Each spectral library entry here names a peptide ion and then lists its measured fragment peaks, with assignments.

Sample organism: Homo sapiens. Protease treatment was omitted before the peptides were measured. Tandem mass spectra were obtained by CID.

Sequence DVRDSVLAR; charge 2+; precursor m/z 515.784
175.115, 2 | 201.120, 2 | 328.203, 2 | 345.219, 1 | 389.213, 1 | 397.256, 2
402.212, 4 | 409.918, 2 | 413.256, 2 | 426.250, 1 | 427.301, 2 | 429.303, 3
430.270, 1 | 437.831, 3 | 442.236, 1 | 442.313, 3 | 449.762, 1 (y8-NH3^2+) | 451.240, 2
458.272, 100 (y8^2+) | 471.297, 2 | 485.280, 3 | 486.231, 3 (b4) | 488.324, 1 | 490.240, 3
497.824, 2 | 498.313, 16 | 498.758, 2 | 499.291, 4 | 506.784, 3 (precursor-H2O^2+) | 507.279, 7
507.760, 7 | 545.339, 3 (y5) | 547.283, 4 | 561.278, 6 | 563.305, 2 | 660.367, 3 (y6)
689.370, 3 | 772.436, 1 | 785.414, 2 (b7) | 799.440, 2 (y7-NH3) | 803.413, 2 | 856.455, 2 (b8)
857.441, 2 | 894.805, 1
Confidence: 0.99